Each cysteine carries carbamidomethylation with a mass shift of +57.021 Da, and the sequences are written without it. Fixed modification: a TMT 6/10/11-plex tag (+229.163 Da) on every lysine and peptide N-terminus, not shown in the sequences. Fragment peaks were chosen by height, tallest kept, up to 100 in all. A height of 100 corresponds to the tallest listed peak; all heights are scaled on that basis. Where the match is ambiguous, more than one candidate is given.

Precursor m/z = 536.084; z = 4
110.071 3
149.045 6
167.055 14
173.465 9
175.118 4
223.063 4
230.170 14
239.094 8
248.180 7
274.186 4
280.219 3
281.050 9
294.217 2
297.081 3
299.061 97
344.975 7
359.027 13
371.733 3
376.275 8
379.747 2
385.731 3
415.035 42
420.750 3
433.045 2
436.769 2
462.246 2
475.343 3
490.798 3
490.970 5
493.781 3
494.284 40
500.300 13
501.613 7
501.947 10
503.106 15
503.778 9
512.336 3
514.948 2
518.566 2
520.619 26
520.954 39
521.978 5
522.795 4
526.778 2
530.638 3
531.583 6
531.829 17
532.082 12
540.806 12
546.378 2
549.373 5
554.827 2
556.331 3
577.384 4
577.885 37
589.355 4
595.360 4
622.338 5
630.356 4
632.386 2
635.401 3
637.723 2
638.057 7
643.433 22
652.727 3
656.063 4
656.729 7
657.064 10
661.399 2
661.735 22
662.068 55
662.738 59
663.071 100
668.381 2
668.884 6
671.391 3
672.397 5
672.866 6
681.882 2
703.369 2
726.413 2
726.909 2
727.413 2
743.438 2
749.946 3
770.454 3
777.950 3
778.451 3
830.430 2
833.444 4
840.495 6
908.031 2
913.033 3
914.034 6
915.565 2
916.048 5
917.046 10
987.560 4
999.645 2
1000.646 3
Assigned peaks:
  230.170 intact tag
  294.217 b1 2+
  376.275 y1
  379.747 b3 2+
  436.769 b4 2+
  475.343 y2
  494.284 b5 2+
  500.300 b8 3+
  522.795 b6 2+
  531.583 parent-H2O 4+
  531.829 parent-NH3 4+
  532.082 parent-NH3 4+ M+1
  546.378 y3
  549.373 y6 2+
  556.331 b10 3+
  577.885 y7 2+
  589.355 b11 3+
  635.401 y8 2+
  643.433 y4
  749.946 b8 2+
  777.950 y11 2+
  778.451 y11 2+ M+1
  987.560 b5
Best match: KGNNN[Deamidated]GPKPAVK (0.99)
Formula: C84[13C]16H169N21[15N]4O25; Explained intensity: 22%; From protein: SAP domain-containing protein (CTHT_0068190, G0SH02); Precursor neutral mass: 2140.307 Da

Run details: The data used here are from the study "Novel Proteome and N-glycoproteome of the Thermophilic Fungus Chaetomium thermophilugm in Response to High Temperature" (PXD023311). Sample source (organism): Thermochaetoides thermophila. The sample: strain: CGMCC 3.17990; material: mycelium; medium: CCM medium; time: 3 days growth; temperature: 30, 50 and 55 °C mixed in one TMT set; fraction: 1. Protease used: trypsin. Spectra were acquired by HCD fragmentation; the instrument was Q Exactive Plus.